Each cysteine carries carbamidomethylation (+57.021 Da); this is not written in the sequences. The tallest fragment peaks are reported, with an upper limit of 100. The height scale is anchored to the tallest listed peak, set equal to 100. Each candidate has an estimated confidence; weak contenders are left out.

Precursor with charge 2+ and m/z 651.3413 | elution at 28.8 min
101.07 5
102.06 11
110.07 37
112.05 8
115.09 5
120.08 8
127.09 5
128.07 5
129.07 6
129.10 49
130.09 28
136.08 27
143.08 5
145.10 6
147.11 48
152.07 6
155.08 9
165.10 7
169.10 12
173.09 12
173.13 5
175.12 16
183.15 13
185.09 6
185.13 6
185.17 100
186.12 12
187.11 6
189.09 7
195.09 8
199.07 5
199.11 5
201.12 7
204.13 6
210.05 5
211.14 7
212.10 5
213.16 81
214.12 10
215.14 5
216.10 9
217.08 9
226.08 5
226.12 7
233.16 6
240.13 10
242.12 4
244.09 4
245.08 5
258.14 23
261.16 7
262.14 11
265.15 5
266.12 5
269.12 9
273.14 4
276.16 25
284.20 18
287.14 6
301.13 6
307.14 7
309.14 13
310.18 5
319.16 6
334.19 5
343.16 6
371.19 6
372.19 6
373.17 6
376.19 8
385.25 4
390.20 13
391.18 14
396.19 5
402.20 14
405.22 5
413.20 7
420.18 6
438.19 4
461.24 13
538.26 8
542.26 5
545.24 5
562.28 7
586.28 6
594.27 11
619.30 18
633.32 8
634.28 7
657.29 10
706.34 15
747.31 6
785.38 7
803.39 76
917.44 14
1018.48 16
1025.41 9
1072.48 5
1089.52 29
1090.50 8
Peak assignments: {"147.11": "y1 +K", "262.14": "y2 +D", "390.20": "y3 +Q", "461.24": "y4 +A", "562.28": "y5 +T", "619.30": "y6 +G", "706.34": "y7 +S", "803.39": "y8 +P", "402.20": "y8(2+)", "917.44": "y9 +N", "1018.48": "y10 +T", "1089.52": "y11 +A", "213.16": "b2 +VI", "284.20": "b3 +A", "385.25": "b4 +T", "129.10": "y1-18", "130.09": "y1-17", "372.19": "y3-18", "373.17": "y3-17", "785.38": "y8-18", "1072.48": "y11-17", "185.17": "a2", "145.10": "int AT-28", "155.08": "int AT-18", "173.09": "int AT", "185.09": "int PS", "185.13": "int IA", "212.10": "int NP", "216.10": "int TN", "242.12": "int PSG", "244.09": "int QD", "269.12": "int ATN-18", "287.14": "int ATN", "343.16": "int PSGT", "542.26": "int PSGTAQ", "101.07": "immonium Q"}
Possible peptides:
  VIATNPSGTAQDK - 0.99
Chemical formula: C54H92N16O21; Theoretical neutral mass: 1300.6623 Da; Precursor error: +4.4 ppm; Explained intensity: 55%; Bond coverage: 11 of 12; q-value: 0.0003; Source protein: Muscle M-line assembly protein unc-89 (unc-89, O01761); Position in protein: 5774-5786; Taxon: Caenorhabditis elegans

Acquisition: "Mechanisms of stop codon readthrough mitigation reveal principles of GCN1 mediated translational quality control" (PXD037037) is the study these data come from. The study covers Caenorhabditis elegans and Homo sapiens. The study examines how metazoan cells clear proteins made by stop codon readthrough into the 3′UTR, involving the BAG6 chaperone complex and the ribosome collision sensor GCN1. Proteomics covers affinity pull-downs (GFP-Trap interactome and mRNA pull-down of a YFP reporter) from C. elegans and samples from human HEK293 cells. Proteolysis: trypsin. Acquired on Q Exactive HF with HCD.